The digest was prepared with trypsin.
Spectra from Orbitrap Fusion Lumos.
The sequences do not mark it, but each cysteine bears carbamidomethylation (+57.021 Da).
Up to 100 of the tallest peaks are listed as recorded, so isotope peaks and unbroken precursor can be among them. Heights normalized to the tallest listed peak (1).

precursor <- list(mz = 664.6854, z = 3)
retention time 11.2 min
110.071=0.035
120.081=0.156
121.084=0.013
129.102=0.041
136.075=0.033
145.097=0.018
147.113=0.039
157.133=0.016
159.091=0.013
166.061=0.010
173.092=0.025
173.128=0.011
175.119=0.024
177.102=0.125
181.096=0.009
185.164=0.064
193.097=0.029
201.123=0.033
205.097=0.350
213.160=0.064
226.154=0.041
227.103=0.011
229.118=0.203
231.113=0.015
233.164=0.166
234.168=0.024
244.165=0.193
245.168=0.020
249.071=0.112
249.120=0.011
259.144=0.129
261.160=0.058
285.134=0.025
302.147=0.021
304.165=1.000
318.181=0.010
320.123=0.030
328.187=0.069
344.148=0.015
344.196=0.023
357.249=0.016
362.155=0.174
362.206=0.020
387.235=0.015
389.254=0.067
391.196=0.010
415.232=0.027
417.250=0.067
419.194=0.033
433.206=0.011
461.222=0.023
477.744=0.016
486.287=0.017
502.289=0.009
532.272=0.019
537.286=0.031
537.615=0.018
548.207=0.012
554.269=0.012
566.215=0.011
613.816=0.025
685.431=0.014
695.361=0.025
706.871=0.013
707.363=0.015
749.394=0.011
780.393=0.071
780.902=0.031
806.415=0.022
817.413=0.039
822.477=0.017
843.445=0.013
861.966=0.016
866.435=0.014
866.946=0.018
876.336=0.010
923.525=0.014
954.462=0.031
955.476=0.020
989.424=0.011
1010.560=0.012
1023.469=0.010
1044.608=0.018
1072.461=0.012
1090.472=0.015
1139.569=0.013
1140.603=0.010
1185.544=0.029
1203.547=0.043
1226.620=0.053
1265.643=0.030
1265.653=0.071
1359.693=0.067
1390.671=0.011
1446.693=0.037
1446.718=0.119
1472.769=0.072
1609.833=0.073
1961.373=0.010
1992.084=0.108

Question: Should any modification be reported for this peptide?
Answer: Negative.

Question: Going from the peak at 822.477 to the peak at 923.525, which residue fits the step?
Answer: Here the gap is 101.048, a match for threonine (T) with its residue mass of 101.048.

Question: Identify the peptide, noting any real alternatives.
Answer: LFTAIGYSESTHNLTLPK
Match probability: 0.99

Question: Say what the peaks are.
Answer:
110.071,H immonium
120.081,F immonium
121.084,F immonium isotope
129.102,y1-H2O
136.075,Y immonium
147.113,y1
226.154,y2-H2O
233.164,a2
234.168,a2 isotope
244.165,y2
245.168,y2 isotope
261.160,b2
344.196,b3-H2O
357.249,y3
362.206,b3
415.232,b4-H2O
613.816,y11²⁺
685.431,y6
695.361,y12²⁺
780.393,y14²⁺
822.477,y7
866.435,y16²⁺
923.525,y8
1010.560,y9
1226.620,y11
1446.718,y13

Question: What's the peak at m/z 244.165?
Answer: The signal at m/z 244.165 is annotated y2: the last 2 residues (PK), charge 1+.